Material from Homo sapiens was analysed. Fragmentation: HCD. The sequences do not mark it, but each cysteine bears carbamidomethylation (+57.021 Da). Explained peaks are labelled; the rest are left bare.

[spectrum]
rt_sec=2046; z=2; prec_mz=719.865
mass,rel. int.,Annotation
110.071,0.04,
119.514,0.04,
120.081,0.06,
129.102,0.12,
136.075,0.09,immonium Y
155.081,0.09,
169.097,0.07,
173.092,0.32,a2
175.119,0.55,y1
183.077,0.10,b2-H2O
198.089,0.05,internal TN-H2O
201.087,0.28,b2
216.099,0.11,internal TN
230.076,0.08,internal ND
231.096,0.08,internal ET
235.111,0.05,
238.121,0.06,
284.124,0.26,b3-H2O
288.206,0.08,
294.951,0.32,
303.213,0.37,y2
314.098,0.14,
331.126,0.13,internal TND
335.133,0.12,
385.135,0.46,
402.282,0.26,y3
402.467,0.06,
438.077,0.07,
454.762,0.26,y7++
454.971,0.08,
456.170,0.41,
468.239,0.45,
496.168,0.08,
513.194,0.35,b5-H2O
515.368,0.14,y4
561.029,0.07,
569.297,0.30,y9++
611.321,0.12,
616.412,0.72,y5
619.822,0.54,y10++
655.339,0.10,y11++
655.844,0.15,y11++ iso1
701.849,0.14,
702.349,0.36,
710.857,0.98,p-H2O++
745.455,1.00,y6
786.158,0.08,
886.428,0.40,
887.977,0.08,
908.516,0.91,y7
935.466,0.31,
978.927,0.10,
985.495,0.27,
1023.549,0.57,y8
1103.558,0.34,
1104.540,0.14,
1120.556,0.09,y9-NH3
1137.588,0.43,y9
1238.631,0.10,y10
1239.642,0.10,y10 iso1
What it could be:
1) EATNDYETLVKR (confidence 0.99)
Formula: C61H99N17O23 | Monoisotopic mass: 1437.7100 Da | Share of listed intensity explained: 64% | Bond coverage: 11 of 11 | From protein: DNA excision repair protein ERCC-6-like (ERCC6L, Q2NKX8) | Location: 1195-1206 | Taxon: Homo sapiens | Order not shown by the fragments: none